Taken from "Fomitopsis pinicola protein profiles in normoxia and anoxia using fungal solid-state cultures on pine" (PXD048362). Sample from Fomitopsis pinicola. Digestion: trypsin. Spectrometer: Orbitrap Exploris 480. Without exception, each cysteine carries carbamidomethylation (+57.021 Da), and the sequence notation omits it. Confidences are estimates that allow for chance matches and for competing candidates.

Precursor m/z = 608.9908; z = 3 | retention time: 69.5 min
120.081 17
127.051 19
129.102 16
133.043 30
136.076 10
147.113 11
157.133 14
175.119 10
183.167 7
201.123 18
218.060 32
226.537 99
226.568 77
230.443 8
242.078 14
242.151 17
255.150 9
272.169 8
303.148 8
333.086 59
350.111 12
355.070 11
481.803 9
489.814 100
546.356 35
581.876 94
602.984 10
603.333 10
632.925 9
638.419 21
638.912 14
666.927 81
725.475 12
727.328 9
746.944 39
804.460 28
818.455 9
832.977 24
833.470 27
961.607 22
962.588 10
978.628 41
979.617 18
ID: CGDCGIALPGVIALRPR (almost certain)
Molecular formula: C77H133N25O22S2 | Backbone bonds with an ion: 11 of 16 | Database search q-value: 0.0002 | Precursor neutral mass: 1823.951 Da
Ions assigned: 175.119 = y(1), 272.169 = y(2), 725.475 = y(6), 978.628 = y(9), 489.814 = y(9)^2, 546.356 = y(10)^2, 581.876 = y(11)^2, 638.419 = y(12)^2, 666.927 = y(13)^2, 746.944 = y(14)^2, 804.460 = y(15)^2, 832.977 = y(16)^2, 218.060 = b(2), 333.086 = b(3), 255.150 = y(2)-NH3, 961.607 = y(9)-NH3, 133.043 = a(1), 602.984 = parent-H2O^3, 242.151 = int(GIA)